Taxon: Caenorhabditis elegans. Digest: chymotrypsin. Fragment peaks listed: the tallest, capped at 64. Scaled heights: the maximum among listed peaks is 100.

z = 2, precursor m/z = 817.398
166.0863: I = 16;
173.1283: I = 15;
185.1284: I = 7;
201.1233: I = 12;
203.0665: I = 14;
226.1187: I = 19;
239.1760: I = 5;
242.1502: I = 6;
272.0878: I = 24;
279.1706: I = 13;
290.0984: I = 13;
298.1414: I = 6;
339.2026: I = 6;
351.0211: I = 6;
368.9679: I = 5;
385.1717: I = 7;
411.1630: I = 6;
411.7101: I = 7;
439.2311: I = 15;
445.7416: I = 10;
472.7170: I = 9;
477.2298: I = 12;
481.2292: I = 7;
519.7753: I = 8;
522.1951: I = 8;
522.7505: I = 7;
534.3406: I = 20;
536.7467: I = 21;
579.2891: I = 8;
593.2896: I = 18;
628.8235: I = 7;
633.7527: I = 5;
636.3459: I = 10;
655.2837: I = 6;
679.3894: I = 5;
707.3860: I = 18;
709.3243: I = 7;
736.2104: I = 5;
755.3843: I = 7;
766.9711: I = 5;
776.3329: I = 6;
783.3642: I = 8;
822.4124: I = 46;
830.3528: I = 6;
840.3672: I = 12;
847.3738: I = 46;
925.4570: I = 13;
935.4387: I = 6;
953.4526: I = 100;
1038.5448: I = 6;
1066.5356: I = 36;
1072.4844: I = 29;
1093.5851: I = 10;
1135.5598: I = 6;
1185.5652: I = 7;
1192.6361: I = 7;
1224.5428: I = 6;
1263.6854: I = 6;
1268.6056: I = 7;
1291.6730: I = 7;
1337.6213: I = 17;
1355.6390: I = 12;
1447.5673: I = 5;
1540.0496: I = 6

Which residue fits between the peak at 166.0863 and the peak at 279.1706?
gap=113.0843; residue=leucine or isoleucine (L/I); residue mass=113.0841

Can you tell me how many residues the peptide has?
The peptide is 15 residues long.

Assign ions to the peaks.
166.0863 [y1]; 279.1706 [y2]; 481.2292 [y4]; 636.3459 [b6]; 707.3860 [b7]; 822.4124 [b8]; 411.7101 [b8^2+]; 953.4526 [b9]; 477.2298 [b9^2+]; 1066.5356 [b10]; 1268.6056 [b12]; 1355.6390 [b13]; 935.4387 [b9-H2O]; 1135.5598 [b11-H2O]; 1337.6213 [b13-H2O]; 679.3894 [a7]; 925.4570 [a9]; 1038.5448 [a10]; 272.0878 [int(SDS-H2O)]; 290.0984 [int(SDS)]; 411.1630 [int(SHAD)]

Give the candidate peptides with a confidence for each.
LGLQSHADMISDSLF
Confidence in the match: 99%
Could also be: none

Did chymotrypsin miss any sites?
3, after L1, L3 and L14.

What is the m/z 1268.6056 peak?
At m/z 1268.6056 the ion is b12, which denotes the first 12 residues (LGLQSHADMISD), charge 1+.